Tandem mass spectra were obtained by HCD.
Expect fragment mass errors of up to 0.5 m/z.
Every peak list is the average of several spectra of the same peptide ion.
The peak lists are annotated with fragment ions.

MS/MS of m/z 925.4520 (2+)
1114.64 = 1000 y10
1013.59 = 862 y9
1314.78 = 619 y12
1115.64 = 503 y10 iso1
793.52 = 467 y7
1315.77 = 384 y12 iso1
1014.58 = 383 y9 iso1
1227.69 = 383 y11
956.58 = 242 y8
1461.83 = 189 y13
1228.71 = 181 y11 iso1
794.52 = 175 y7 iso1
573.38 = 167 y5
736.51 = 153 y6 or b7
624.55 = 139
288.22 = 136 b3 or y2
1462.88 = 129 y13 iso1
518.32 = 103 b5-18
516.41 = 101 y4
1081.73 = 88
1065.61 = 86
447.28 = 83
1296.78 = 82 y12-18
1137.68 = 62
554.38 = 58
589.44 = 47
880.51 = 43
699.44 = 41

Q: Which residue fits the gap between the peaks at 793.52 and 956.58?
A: The distance between the peaks is 163.06, which fits the residue mass of tyrosine (Y), 163.06.

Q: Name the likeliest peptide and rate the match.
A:
1. ATDTFSLTGYGYGDLLR (0.99)

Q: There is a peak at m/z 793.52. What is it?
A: Peak at m/z 793.52, assigned y7: the last 7 residues (GYGDLLR), charge 1+.